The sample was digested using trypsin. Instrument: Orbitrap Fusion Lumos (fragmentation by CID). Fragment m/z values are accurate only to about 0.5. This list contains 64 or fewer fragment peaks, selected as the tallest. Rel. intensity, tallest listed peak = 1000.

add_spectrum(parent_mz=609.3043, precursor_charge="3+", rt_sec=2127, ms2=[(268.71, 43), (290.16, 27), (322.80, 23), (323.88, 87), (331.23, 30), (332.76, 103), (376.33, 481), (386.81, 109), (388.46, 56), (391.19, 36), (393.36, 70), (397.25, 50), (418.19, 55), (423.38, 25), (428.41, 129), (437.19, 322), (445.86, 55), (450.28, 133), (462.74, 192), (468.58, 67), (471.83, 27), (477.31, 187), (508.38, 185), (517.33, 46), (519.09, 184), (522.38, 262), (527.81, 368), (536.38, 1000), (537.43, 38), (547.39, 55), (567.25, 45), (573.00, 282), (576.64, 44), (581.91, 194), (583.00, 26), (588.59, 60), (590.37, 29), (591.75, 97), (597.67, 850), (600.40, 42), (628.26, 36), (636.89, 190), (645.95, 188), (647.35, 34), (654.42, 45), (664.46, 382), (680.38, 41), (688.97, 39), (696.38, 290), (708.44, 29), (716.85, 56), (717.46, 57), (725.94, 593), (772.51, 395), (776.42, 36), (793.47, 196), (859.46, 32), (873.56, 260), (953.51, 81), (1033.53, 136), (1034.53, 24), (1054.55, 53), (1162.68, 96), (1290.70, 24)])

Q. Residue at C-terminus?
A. K (lysine).

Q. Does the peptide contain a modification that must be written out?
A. Yes, it carries a TMT 6/10/11-plex tag on the N-terminus, carbamidomethylation on C7, carbamidomethylation on C10 and a TMT 6/10/11-plex tag on K11.

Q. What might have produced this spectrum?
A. [TMT6plex]-YGPPQTC[Carbamidomethyl]EQC[Carbamidomethyl]K[TMT6plex] (almost certain, 99%)

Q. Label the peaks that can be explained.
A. {"y2++": 268.71, "y3++": 332.76, "y1": 376.33, "b5++": 386.81, "b1": 393.36, "y4++": 397.25, "b6-H2O++": 428.41, "b6++": 437.19, "b2": 450.28, "y5++": 477.31, "b7-H2O++": 508.38, "b7++": 517.33, "y6++": 527.81, "y2": 536.38, "y2 isotope": 537.43, "b3": 547.39, "b8-H2O++": 573.00, "b8++": 581.91, "y7++": 591.75, "b9-H2O++": 636.89, "b9++": 645.95, "y3-NH3": 647.35, "y3": 664.46, "y9++": 688.97, "y10-H2O++": 708.44, "b10-H2O++": 716.85, "b10++": 725.94, "b5": 772.51, "y4-NH3": 776.42, "y4": 793.47, "b6": 873.56, "y5": 953.51, "b7": 1033.53, "b7 isotope": 1034.53, "y6": 1054.55, "b8": 1162.68, "b9": 1290.70}

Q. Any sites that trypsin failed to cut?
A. The peptide contains none.

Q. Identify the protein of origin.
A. Protein FAM76B (FAM76B, Q5HYJ3), residues 97 to 107.

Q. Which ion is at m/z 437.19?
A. The peak at m/z 437.19 is assigned to b6++, which represents the first 6 residues (YGPPQT), charge 2+.

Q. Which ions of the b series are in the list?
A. b1, b2, b3, b5, b6, b7, b8, b9 and b10.